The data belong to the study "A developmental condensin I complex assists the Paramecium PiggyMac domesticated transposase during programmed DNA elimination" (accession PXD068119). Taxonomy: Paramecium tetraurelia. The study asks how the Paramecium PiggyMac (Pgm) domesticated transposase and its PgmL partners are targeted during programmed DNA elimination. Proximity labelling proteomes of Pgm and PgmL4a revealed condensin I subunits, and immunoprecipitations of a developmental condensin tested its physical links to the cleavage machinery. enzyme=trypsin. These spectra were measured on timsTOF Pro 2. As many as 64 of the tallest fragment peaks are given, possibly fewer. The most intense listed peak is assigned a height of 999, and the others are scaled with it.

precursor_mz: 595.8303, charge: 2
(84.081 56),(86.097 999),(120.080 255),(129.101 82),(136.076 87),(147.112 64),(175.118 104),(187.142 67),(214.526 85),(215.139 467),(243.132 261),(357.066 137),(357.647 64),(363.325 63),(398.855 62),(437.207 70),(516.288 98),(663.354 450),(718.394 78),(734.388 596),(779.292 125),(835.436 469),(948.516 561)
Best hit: EILTAFNNLR
Conf.: confident
Modifications: none
Formula: C53H87N15O16
Calculated mass: 1189.6455 Da
Error: +0.4 ppm
Matched intensity: 80%
Backbone bonds with an ion: 6 of 9
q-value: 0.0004
Precursor neutral mass: 1189.646 Da
Identified fragments: 86.097 immonium L/I; 120.080 immonium F; 175.118 y(1); 215.139 a(2); 243.132 b(2); 516.288 y(4); 663.354 y(5); 734.388 y(6); 835.436 y(7); 948.516 y(8)